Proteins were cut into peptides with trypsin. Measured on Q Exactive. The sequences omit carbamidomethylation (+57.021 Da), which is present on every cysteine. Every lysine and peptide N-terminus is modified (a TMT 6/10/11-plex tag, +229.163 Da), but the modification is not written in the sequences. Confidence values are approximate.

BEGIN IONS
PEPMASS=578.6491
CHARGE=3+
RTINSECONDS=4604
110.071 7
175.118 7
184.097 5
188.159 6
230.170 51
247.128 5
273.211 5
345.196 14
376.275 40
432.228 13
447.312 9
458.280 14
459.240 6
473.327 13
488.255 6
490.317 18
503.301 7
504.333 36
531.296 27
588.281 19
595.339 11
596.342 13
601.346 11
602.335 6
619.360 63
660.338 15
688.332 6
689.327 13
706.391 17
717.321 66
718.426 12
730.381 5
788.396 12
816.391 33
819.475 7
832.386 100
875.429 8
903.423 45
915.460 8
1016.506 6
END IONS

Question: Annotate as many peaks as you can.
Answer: {"376.275": "y1+ +K", "490.317": "y2+ +N", "619.360": "y3+ +E", "706.391": "y4+ +S", "819.475": "y5+ +L", "345.196": "b1+ +D", "459.240": "b2+ +N", "588.281": "b3+ +E", "717.321": "b4+ +E", "816.391": "b5+ +V", "915.460": "b6+ +V", "601.346": "y3-H2O+", "602.335": "y3-NH3+", "689.327": "a4+", "788.396": "a5+", "230.170": "intact tag"}

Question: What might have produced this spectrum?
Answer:
  DNEEVVLSENK | 0.99

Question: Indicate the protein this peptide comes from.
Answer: Centromere protein Q (CENPQ, Q7L2Z9), residues 24 to 34.

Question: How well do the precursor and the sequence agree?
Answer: The m/z should be 578.6489 in theory, so the error is +0.3 ppm.

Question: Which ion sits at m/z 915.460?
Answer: At m/z 915.460 the ion is b6+, which denotes the first 6 residues (DNEEVV), charge 1+.

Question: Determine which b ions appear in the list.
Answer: b1, b2, b3, b4, b5 and b6.